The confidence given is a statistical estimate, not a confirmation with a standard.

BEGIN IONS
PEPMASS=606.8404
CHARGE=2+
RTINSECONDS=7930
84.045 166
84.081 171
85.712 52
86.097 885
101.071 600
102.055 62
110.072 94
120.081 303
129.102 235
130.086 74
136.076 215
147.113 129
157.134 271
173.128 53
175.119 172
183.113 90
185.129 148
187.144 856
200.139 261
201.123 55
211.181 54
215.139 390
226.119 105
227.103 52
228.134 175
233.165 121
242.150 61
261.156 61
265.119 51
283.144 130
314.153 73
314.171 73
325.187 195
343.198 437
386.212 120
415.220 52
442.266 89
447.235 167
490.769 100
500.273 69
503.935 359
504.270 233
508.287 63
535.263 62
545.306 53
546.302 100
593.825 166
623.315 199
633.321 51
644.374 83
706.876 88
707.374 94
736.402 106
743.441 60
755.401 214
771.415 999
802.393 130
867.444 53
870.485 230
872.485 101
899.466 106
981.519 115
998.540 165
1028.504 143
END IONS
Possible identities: {"TLQVPQVWNK": "99%"}
Molecular formula: C56H89N15O15
Mass error: -0.0 ppm
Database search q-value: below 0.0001
Observed mass: 1211.666 Da
Annotated peaks: 147.113 -> y1, 261.156 -> y2, 447.235 -> y3, 546.302 -> y4, 771.415 -> y6, 386.212 -> y6(2+), 870.485 -> y7, 998.540 -> y8, 215.139 -> b2, 343.198 -> b3, 442.266 -> b4, 129.102 -> y1-18, 130.086 -> y1-17, 981.519 -> y8-17, 325.187 -> b3-18, 187.144 -> a2, 200.139 -> int QV-28, 226.119 -> int PQ, 228.134 -> int QV, 242.150 -> int LQ, 84.045 -> immonium Q-17, 84.081 -> immonium K-17, 86.097 -> immonium L/I, 101.071 -> immonium Q

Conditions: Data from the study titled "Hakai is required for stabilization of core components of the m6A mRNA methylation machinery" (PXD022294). The sample was sourced from Drosophila melanogaster. Conditions of this sample: strain: S2R+; material: cells; genotype: control knockdown (lacZ dsRNA). Proteins were cut into peptides with trypsin. Acquired on Q Exactive Plus with HCD.